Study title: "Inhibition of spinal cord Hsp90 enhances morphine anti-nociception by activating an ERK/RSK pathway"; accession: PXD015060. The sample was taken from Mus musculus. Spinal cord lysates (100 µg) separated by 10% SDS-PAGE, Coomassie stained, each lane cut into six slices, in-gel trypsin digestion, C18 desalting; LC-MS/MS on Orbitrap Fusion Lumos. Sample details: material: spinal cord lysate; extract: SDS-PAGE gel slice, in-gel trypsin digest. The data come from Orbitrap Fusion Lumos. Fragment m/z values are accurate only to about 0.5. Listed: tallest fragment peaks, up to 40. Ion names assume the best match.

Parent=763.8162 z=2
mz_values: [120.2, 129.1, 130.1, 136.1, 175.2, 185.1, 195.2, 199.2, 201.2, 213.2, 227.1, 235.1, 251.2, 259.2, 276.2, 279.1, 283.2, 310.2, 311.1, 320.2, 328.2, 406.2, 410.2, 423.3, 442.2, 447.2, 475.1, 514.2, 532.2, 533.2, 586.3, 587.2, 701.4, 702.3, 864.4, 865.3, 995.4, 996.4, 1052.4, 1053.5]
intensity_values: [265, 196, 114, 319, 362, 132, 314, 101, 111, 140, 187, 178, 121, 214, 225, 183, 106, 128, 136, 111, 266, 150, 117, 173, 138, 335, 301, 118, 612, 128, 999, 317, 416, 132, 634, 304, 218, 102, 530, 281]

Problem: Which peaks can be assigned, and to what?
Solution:
* 175.2 = y(1) +R
* 276.2 = y(2) +T
* 423.3 = y(3) +F
* 586.3 = y(4) +Y
* 701.4 = y(5) +D
* 864.4 = y(6) +Y
* 995.4 = y(7) +M
* 1052.4 = y(8) +G
* 213.2 = b(2) +(-nh3)-QT
* 328.2 = b(3) +D
* 475.1 = b(4) +F
* 532.2 = b(5) +G
* 259.2 = y(2)-NH3
* 406.2 = y(3)-NH3
* 195.2 = b(2)-H2O
* 310.2 = b(3)-H2O
* 311.1 = b(3)-NH3
* 514.2 = b(5)-H2O
* 185.1 = a(2)
* 447.2 = a(4)
* 120.2 = imm. F
* 136.1 = imm. Y
* 533.2 = b(5) M+1
* 587.2 = y(4) M+1
* 702.3 = y(5) M+1
* 865.3 = y(6) M+1
* 996.4 = y(7) M+1
* 1053.5 = y(8) M+1

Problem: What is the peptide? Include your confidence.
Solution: (-nh3)-QTDFGMYDYFTR, 99%

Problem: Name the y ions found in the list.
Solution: y1, y2, y3, y4, y5, y6, y7 and y8.

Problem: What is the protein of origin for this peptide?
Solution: Phosphatidylinositol 4-kinase alpha (Pi4ka, E9Q3L2), residues 1914 to 1925.